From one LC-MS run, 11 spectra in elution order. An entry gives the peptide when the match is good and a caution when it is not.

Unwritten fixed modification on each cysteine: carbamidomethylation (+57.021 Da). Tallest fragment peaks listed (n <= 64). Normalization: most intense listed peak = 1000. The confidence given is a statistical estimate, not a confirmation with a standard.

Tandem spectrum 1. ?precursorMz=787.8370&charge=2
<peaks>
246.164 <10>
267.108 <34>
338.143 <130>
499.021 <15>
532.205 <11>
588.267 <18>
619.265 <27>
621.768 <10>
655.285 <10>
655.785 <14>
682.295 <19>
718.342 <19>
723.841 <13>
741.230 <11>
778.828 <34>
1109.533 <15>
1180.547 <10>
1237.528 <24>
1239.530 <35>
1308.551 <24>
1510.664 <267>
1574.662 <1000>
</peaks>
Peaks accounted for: {"y(7)": 718.34, "y(11)": 1237.53, "y(11)^2": 619.27, "y(12) +A": 1308.55, "b(2) +HE": 267.11, "b(3) +A": 338.14, "precursor-H2O^2": 778.83, "precursor": 1574.66}
Potential peptides:
- HEAPM(ox)QM(ox)ASAQDAR - 60%

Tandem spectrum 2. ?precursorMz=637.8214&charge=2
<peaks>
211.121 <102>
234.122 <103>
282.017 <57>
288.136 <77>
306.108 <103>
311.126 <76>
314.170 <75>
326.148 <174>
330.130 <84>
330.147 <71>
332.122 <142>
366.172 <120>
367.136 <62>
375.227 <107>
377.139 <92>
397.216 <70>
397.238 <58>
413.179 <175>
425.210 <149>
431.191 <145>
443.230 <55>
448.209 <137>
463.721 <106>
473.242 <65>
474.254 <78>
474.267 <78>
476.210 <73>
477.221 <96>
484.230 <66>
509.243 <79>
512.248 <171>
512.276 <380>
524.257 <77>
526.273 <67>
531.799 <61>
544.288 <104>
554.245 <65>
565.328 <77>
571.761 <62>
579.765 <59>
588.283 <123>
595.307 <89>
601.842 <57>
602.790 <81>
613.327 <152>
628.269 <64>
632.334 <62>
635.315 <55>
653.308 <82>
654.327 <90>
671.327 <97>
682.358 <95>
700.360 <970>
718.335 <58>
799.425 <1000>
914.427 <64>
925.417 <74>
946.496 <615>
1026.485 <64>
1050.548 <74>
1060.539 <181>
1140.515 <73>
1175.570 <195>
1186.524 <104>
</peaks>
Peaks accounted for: {"y(3) +LDK": 375.23, "y(4) +H": 512.28, "y(5) +T": 613.33, "y(6) +S": 700.36, "y(7) +V": 799.43, "y(8) +F": 946.50, "y(9) +N": 1060.54, "y(10) +D": 1175.57, "y(10)^2": 588.28, "b(4)": 476.21, "y(6)-H2O": 682.36, "y(10)-NH3^2": 579.77, "int VSTH": 425.21}
Potential peptides:
- VDNFVSTHLDK - 99%

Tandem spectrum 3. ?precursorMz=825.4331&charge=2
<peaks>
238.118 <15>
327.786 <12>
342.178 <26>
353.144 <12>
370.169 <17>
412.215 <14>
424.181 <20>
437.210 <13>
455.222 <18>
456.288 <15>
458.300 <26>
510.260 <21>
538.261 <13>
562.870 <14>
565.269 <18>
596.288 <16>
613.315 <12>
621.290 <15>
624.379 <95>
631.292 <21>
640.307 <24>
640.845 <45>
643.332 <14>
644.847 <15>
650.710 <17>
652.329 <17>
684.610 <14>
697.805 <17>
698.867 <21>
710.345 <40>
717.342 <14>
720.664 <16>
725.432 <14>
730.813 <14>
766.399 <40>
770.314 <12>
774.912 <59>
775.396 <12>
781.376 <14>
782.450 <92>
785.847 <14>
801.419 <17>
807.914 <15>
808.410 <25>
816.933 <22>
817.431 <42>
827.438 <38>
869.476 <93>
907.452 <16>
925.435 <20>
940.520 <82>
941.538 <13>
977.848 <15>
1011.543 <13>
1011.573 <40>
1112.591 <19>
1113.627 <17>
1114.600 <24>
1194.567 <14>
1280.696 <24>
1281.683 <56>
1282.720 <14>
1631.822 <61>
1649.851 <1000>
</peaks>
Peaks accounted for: {"y(4)": 456.29, "y(6) +PA": 624.38, "y(7) +T": 725.43, "y(8) +G": 782.45, "y(9) +S": 869.48, "y(10) +A": 940.52, "y(11) +A": 1011.57, "y(12) +T": 1112.59, "y(14) +PA": 1280.70, "y(14)^2": 640.85, "y(17)^2 +PGN": 774.91, "b(4)": 370.17, "b(6) +PA": 538.26, "b(8) +TA": 710.35, "b(9) +A": 781.38, "b(11) +SG": 925.44, "b(14) +TPA": 1194.57, "y(17)-NH3^2": 766.40, "b(3)-H2O": 238.12, "b(4)-NH3": 353.14, "b(7)-H2O": 621.29, "a(4)": 342.18, "precursor-NH3^2": 816.93, "precursor": 1649.85, "int PATAA": 412.22, "int PGNPA": 437.21, "precursor-NH3^2 13C": 817.43}
Potential peptides:
- TPGNPATAASGTPAPLAR - 99%
Protein match: Y-box binding protein 2 (YBX2, A0A3Q1LU70)

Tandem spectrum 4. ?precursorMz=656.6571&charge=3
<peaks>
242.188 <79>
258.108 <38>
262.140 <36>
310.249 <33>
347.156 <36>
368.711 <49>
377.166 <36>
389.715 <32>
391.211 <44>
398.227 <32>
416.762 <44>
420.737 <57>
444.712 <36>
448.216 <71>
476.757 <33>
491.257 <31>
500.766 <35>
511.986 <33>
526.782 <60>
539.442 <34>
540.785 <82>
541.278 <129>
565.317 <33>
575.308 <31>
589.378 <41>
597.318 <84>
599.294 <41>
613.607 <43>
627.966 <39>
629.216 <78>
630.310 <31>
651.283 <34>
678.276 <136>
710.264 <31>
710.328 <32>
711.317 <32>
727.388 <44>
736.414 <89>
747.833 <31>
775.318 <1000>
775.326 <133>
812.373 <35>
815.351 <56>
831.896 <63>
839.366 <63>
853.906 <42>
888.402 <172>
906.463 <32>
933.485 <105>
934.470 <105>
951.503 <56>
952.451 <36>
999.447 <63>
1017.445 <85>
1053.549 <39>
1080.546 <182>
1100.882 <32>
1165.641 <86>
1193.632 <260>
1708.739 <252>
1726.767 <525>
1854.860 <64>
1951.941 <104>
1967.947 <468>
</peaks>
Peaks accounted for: {"y(2) +DK": 262.14, "y(3) +W": 448.22, "y(5) +DD": 678.28, "y(6) +P": 775.33, "y(7) +L": 888.40, "y(7)^2": 444.71, "y(8) +E": 1017.45, "y(13)^2": 815.35, "y(14) +P": 1726.77, "y(15) +K": 1854.86, "b(2) +IK": 242.19, "b(5) +PHL": 589.38, "b(6) +M(ox)": 736.41, "b(6)^2": 368.71, "b(8) +SQ": 951.50, "b(9) +E": 1080.55, "b(9)^2": 540.79, "b(10) +L": 1193.63, "b(10)^2": 597.32, "b(14)^2": 853.91, "y(8)-H2O": 999.45, "y(14)-H2O": 1708.74, "b(8)-H2O": 933.49, "b(8)-NH3": 934.47, "a(10)": 1165.64, "precursor": 1967.95, "int QE": 258.11, "int PDDWD": 629.22, "int PHLM(ox)SQ": 710.33}
Potential peptides:
- IKPHLM(ox)SQELPDDWDK - 99%
Protein match: Protein disulfide-isomerase (P4HB, P05307)

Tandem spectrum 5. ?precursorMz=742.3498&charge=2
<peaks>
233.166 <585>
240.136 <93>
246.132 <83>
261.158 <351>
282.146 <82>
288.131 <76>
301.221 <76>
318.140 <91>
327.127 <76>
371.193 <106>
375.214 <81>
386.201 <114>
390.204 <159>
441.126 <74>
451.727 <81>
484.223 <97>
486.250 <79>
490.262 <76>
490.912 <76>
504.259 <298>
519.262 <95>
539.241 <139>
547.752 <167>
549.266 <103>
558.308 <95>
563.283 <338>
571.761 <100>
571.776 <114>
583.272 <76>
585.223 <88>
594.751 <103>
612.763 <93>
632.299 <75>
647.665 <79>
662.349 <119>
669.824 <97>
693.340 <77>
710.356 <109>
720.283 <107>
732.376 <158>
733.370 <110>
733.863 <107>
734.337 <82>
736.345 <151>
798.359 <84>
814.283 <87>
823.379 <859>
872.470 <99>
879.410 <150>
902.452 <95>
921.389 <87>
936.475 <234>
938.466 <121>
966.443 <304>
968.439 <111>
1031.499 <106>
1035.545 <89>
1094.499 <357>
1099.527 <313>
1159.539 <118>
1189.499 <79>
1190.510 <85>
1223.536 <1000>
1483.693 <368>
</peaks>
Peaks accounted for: {"y(4)": 504.26, "y(6) +DI": 732.38, "y(7) +M(ox)": 879.41, "y(8) +S": 966.44, "y(9) +Q": 1094.50, "y(9)^2": 547.75, "y(10) +E": 1223.54, "b(2) +FL": 261.16, "b(3) +E": 390.20, "y(4)-H2O": 486.25, "y(9)-NH3^2": 539.24, "y(10)-CH4SO": 1159.54, "a(2)": 233.17, "precursor-CH4SO^2": 710.36, "precursor": 1483.69, "int LEQ": 371.19}
Potential peptides:
- FLEQSM(ox)DIEDLK - 99%
Protein match: Kinesin family member 4A (KIF4A, A0A3Q1LNN6)

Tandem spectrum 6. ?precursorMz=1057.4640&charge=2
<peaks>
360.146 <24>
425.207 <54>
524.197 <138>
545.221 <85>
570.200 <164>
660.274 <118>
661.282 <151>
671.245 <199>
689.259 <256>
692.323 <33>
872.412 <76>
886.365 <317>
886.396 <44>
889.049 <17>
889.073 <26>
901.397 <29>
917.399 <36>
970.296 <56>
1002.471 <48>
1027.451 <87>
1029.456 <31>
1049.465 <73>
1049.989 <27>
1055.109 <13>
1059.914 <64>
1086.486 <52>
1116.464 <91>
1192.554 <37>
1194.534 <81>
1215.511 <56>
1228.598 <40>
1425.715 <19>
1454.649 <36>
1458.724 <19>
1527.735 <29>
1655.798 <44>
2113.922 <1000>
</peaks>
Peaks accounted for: {"y(6)": 660.27, "y(8) +PE": 886.37, "y(10) +SL": 1086.49, "y(11) +E": 1215.51, "b(6)": 689.26, "b(13)": 1454.65, "y(5)-H2O": 545.22, "b(5)-H2O": 570.20, "b(6)-H2O": 671.25, "a(3)": 360.15, "precursor": 2113.92}
Potential peptides:
- EEEAETPIESLPEPEGDDK - 60%

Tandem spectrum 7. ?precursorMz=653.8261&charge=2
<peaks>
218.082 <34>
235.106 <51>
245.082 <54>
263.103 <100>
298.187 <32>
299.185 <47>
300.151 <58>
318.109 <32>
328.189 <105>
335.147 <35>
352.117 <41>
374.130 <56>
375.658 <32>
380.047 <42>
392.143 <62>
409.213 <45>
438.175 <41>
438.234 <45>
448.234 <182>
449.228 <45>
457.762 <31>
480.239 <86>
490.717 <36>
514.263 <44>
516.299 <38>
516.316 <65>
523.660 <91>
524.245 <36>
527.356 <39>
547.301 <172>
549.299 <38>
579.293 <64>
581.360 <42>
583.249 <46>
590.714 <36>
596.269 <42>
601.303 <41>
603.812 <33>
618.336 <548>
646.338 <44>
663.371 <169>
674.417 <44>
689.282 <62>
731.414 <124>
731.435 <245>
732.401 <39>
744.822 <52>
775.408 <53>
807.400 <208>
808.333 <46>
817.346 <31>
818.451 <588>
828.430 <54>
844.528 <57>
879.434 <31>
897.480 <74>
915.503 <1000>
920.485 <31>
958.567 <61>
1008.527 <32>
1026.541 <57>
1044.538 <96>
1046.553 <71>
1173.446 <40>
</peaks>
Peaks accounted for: {"y(2) +CR": 335.15, "y(3) +L": 448.23, "y(4) +V": 547.30, "y(5) +A": 618.34, "y(6) +L": 731.41, "y(7) +S": 818.45, "y(8) +P": 915.50, "y(9) +E": 1044.54, "b(2) +FD": 263.10, "b(3) +E": 392.14, "y(5)-NH3": 601.30, "y(8)-H2O": 897.48, "y(9)-H2O": 1026.54, "y(9)-NH3^2": 514.26, "b(3)-H2O": 374.13, "a(2)": 235.11, "int PSLAVL": 581.36}
Potential peptides:
- FDEPSLAVLCR - 99%
Protein match: NACHT, LRR and PYD domains-containing protein 9 (NLRP9, Q288C4)

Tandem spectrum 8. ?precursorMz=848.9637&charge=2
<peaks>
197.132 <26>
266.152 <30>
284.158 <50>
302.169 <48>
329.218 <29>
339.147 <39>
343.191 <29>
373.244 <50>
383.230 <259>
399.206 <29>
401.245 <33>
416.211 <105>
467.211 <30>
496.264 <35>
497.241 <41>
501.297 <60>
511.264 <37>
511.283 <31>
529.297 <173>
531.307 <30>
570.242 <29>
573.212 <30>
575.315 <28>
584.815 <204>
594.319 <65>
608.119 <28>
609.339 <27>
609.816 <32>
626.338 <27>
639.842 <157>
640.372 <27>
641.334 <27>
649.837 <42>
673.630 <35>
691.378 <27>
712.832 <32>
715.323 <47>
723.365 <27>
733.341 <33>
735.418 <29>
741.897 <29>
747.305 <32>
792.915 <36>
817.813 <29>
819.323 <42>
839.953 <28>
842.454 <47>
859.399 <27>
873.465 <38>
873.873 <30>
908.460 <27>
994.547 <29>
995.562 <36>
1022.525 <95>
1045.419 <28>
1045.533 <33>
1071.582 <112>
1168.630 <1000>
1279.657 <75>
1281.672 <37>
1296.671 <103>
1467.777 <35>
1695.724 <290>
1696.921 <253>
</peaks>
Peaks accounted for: {"y(4)": 575.32, "y(7) +GLQ": 873.47, "y(9) +PT": 1071.58, "y(10) +P": 1168.63, "y(10)^2": 584.82, "y(11) +Q": 1296.67, "y(13)^2 +SV": 741.90, "b(3) +ITS": 302.17, "b(4) +V": 401.25, "b(5) +Q": 529.30, "b(6) +P": 626.34, "b(10)": 994.55, "y(11)-NH3": 1279.66, "y(11)-H2O^2": 639.84, "b(2)-H2O": 197.13, "b(3)-H2O": 284.16, "b(4)-H2O": 383.23, "b(5)-H2O": 511.28, "a(4)": 373.24, "a(5)": 501.30, "precursor-H2O^2": 839.95, "precursor": 1696.92, "int TSVQ": 416.21, "int PPTGLQ": 594.32}
Potential peptides:
- ITSVQPPTGLQEWLK - 99%
Protein match: F-box/WD repeat-containing protein 7 (FBXW7, F1MNN4)

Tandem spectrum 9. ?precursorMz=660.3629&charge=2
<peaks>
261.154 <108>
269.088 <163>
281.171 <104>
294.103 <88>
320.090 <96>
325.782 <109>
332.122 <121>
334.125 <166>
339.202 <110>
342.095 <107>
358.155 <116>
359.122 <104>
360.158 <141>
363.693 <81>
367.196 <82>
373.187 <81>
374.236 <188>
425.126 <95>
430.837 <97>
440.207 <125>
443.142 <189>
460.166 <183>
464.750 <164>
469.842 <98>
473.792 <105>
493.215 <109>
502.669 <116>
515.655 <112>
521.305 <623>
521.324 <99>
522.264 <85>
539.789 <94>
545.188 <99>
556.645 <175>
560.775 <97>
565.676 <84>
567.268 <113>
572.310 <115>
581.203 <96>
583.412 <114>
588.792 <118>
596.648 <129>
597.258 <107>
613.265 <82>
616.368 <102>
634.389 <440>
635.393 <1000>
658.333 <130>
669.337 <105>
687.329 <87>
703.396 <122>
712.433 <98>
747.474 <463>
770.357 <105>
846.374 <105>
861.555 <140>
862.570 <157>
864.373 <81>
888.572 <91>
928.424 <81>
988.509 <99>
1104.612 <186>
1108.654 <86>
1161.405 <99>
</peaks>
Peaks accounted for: {"y(2) +NK": 261.15, "y(3) +L": 374.24, "y(4) +F": 521.31, "y(5) +L": 634.39, "y(6) +L": 747.47, "y(9) +DEL": 1104.61, "b(4)": 460.17, "b(4)-NH3": 443.14}
Potential peptides:
- TNDELLLFLNK - 99%
Protein match: A-kinase anchoring protein 11 (AKAP11, F1N388)

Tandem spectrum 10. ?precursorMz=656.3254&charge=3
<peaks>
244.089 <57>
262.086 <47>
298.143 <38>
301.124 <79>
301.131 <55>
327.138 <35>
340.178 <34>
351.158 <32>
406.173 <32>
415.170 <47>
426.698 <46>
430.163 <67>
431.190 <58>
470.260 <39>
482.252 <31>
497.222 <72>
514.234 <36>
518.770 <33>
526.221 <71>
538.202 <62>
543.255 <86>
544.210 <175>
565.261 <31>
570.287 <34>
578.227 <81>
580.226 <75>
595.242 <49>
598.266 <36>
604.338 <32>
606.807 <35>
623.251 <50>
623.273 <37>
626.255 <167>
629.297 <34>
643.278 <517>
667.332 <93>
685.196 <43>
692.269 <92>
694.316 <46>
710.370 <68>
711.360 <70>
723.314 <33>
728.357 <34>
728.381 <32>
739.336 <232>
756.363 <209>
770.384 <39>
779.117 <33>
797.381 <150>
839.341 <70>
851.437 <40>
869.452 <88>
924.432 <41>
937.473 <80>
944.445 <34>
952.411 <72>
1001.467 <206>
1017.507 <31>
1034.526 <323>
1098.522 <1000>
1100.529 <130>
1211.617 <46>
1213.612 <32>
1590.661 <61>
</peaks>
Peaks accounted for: {"y(6)": 797.38, "y(7) +F": 944.45, "y(8) +G": 1001.47, "y(9) +P": 1098.52, "y(10) +L": 1211.62, "b(4)": 514.23, "b(5) +E": 643.28, "b(6) +I": 756.36, "b(7) +L": 869.45, "y(5)-CH4SO": 604.34, "y(8)-CH4SO": 937.47, "y(9)-CH4SO": 1034.53, "b(5)-NH3": 626.26, "b(6)-NH3": 739.34, "b(7)-H2O": 851.44, "int NE": 244.09, "int M(ox)N": 262.09, "int NWN": 415.17, "int PGFE": 431.19, "int NEIL": 470.26, "int WNEI": 543.26, "int NWNE": 544.21, "int PGFEM(ox)": 578.23, "int PGFEM(ox)N": 692.27}
Potential peptides:
- VNWNEILPGFEM(ox)NFIK - 90%
Protein match: Metalloendopeptidase (ASTL, A0AAA9SZV8)

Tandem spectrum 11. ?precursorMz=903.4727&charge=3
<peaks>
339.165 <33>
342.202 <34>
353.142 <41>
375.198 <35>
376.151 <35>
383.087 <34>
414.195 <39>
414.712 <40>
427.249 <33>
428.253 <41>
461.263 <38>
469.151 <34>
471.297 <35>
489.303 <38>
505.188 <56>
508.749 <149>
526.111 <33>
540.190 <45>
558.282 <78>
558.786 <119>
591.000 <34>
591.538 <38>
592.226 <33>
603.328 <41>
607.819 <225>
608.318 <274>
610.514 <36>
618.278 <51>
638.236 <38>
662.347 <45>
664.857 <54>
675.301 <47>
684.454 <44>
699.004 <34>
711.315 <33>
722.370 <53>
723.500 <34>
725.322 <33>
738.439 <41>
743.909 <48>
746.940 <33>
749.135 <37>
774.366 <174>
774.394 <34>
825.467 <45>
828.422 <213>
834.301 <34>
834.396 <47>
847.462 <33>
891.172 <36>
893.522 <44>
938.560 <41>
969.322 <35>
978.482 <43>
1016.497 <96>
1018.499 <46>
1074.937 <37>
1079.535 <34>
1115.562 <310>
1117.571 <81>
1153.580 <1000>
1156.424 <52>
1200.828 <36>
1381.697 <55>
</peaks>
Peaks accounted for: {"y(7)": 828.42, "y(7)^2": 414.71, "y(10) +PDL": 1153.58, "y(12) +DL": 1381.70, "b(3) +M(ox)VE": 376.15, "b(4) +E": 505.19, "b(5) +I": 618.28, "b(6) +G": 675.30, "b(7) +V": 774.37, "b(9) +EL": 1016.50, "b(10) +V": 1115.56, "int VEL": 342.20}
Potential peptides:
- M(ox)VEEIGVELVVLDLPDLPEDQLAR - 90%
Protein match: Hypoxia up-regulated protein 1 (HYOU1, A0A3Q1MJM1)

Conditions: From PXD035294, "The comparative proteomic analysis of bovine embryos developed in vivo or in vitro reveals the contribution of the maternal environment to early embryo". This sample is of Bos taurus origin. Sample details: material: pool of 4 embryos; time: 4-6 cell stage. Digest: trypsin. Mass spectrometer: timsTOF.